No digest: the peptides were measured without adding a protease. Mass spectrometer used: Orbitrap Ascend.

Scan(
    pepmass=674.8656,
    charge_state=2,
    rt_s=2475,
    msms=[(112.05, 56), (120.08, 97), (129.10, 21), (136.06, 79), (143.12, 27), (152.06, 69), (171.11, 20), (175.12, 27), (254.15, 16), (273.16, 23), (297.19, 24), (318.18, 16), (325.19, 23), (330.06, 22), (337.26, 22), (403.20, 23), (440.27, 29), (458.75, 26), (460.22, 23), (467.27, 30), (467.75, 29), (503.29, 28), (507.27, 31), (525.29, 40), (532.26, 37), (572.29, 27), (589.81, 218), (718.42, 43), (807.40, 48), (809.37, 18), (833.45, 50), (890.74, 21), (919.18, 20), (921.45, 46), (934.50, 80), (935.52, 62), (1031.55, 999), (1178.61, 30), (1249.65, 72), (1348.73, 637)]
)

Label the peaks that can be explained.
175.12 -> y1, 503.29 -> y4, 718.42 -> y6, 833.45 -> y7, 934.50 -> y8, 467.75 -> y8 2+, 1031.55 -> y9, 1178.61 -> y10, 589.81 -> y10 2+, 1249.65 -> y11, 171.11 -> b2, 318.18 -> b3, 458.75 -> y8-H2O 2+, 507.27 -> y9-H2O 2+, 143.12 -> a2, 1348.73 -> parent, 120.08 -> F immonium

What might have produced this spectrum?
VAFPTDSKTVQR (prob. 99%)